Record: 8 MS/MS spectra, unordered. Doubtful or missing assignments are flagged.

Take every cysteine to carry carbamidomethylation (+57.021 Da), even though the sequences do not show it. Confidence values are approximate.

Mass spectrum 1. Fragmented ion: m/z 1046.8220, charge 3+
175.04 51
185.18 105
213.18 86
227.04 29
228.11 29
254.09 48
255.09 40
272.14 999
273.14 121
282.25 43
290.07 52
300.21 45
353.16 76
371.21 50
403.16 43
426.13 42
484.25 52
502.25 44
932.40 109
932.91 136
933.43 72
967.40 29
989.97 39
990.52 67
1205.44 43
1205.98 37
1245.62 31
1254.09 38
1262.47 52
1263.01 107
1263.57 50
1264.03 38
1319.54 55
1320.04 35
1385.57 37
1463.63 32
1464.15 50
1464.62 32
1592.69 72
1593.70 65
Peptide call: VLSAMINSNDDN[+0.9840]GVLAGNWSGTYTGGRDPR (prob. 0.65) / VLSAMINSNDDNGVLAGN[+0.9840]WSGTYTGGRDPR (prob. 0.15) / anything else (prob. 0.20)
Annotated peaks for the leading candidate: 175.04 y1; 185.18 a2; 213.18 b2; 254.09 y2-H2O; 272.14 y2; 282.25 b3-H2O; 300.21 b3; 353.16 b4-H2O; 371.21 b4; 484.25 b5-H2O; 502.25 b5; 932.91 y18^2; 989.97 y19^2; 1205.44 y23^2; 1263.01 y24^2; 1319.54 y25^2; 1464.15 y28^2

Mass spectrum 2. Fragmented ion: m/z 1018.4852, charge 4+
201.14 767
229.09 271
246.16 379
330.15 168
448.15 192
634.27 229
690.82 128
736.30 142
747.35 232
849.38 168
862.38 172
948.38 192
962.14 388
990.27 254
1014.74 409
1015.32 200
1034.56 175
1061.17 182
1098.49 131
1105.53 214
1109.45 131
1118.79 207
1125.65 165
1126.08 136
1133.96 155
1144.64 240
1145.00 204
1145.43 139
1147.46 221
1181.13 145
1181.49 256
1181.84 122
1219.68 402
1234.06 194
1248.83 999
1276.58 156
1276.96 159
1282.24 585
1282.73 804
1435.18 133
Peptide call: unassigned

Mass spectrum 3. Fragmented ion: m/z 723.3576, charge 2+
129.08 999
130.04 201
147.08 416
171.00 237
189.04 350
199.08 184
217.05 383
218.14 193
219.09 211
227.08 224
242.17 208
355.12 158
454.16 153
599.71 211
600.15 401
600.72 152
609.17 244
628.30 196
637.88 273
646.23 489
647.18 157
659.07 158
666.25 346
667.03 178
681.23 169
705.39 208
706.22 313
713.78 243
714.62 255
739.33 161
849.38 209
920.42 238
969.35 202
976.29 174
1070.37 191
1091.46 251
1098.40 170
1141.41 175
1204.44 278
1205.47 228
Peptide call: KILDSNEPCGGQK (prob. 0.99)
Bond coverage: 5 of 12
Taxon: Homo sapiens
Order not fixed by the main ion series: K1-I2, S5-E7, P8-Q12
Annotated peaks: 129.08 y1-H2O; 147.08 y1; 242.17 b2; 355.12 b3; 628.30 y6-H2O; 646.23 y6; 647.18 y6 M+1; 714.62 parent-H2O^2; 976.29 y9; 1091.46 y10; 1204.44 y11; 1205.47 y11 M+1

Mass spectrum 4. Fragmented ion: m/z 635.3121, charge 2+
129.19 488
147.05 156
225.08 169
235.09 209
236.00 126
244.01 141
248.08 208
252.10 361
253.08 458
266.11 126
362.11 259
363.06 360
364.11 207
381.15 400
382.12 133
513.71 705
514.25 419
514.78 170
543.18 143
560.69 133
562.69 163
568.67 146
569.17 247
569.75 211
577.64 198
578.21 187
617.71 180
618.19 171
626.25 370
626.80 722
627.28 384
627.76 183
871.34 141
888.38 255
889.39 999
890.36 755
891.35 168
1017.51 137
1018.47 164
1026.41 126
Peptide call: DQHGDNLKNTK (prob. 0.99)
Bond coverage: 6 of 10
Taxon: Homo sapiens
Order not fixed by the main ion series: G4-K8
Annotated peaks: 147.05 y1; 244.01 b2; 248.08 y2; 362.11 y3; 363.06 b3-H2O; 381.15 b3; 382.12 b3 M+1; 513.71 y9^2; 577.64 y10^2; 626.25 parent-H2O^2; 627.28 parent-NH3^2; 871.34 y8-H2O; 889.39 y8; 1026.41 y9

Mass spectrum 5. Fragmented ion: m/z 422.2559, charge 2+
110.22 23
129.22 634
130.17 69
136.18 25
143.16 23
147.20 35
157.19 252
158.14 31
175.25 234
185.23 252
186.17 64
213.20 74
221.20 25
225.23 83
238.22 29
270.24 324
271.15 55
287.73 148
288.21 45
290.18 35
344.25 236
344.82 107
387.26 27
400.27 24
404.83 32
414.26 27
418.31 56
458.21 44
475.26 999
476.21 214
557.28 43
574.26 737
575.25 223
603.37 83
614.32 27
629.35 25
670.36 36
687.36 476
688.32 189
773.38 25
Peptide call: GVLVGKDR (prob. 0.99)
Bond coverage: 6 of 7
Taxon: Homo sapiens
Order not fixed by the main ion series: G1-V2
Annotated peaks: 129.22 a2; 157.19 b2; 175.25 y1; 238.22 y4^2; 270.24 b3; 287.73 y5^2; 290.18 y2; 344.25 y6^2; 400.27 y3-H2O; 418.31 y3; 458.21 y4-NH3; 475.26 y4; 476.21 y4 M+1; 557.28 y5-NH3; 574.26 y5; 575.25 y5 M+1; 670.36 y6-NH3; 687.36 y6; 688.32 y6 M+1

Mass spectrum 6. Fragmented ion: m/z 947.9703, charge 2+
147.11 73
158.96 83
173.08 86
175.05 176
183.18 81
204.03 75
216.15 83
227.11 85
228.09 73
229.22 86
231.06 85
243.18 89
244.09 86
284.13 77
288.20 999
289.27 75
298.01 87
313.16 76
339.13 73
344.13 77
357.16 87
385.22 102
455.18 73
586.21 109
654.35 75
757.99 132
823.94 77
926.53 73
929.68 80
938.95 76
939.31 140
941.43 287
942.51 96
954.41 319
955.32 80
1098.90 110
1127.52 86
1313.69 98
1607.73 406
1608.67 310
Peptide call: IRDSLLQDGEFSMDLR (prob. 0.90)
Bond coverage: 5 of 15
Taxon: Homo sapiens
Order not fixed by the main ion series: I1-D3, S4-D8, G9-E10, F11-D14
Annotated peaks: 175.05 y1; 288.20 y2; 357.16 a3; 385.22 b3; 455.18 b4-NH3; 938.95 parent-H2O^2; 941.43 b8; 942.51 b8 M+1; 954.41 y8; 955.32 y8 M+1; 1127.52 b10; 1607.73 b14; 1608.67 b14 M+1

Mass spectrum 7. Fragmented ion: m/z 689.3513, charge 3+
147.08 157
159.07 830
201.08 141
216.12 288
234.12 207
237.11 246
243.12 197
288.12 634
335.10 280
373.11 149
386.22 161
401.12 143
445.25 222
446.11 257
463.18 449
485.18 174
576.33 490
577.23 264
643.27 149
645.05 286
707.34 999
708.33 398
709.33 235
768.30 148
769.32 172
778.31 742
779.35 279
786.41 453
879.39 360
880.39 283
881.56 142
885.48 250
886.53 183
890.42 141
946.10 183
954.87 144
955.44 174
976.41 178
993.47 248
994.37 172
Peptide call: SAELNKE[+14.0157]VSTNTAMIQTSK (prob. 0.75) / SAELNK[+14.0157]EVSTNTAMIQTSK (prob. 0.10) / anything else (prob. 0.15)
Taxon: Homo sapiens
Annotated peaks for the leading candidate: 147.08 y1; 159.07 b2; 201.08 b4^2; 216.12 y2-H2O; 234.12 y2; 288.12 b3; 335.10 y3; 401.12 b4; 445.25 y4-H2O; 446.11 y4-NH3; 463.18 y4; 576.33 y5; 643.27 b6; 645.05 b12^2; 707.34 y6; 708.33 y6 M+1; 769.32 b7-NH3; 778.31 y7; 779.35 y7 M+1; 786.41 b7; 879.39 y8; 885.48 b8; 890.42 y16^2; 954.87 y17^2; 955.44 b9-NH3; 976.41 y9-NH3; 993.47 y9; 994.37 y9 M+1

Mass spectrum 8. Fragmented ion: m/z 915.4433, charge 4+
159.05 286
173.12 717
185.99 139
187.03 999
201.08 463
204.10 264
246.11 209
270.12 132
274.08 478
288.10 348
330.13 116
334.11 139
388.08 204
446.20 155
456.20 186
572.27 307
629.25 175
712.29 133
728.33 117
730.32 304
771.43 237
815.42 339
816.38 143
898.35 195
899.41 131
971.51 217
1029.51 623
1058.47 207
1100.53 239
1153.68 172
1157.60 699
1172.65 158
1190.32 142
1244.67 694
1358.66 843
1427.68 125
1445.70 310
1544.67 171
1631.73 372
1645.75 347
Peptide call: unassigned

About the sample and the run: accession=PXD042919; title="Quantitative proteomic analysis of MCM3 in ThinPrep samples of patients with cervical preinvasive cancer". The sample was obtained from Homo sapiens. Protease: trypsin. Expect fragment mass errors of up to 0.5 m/z.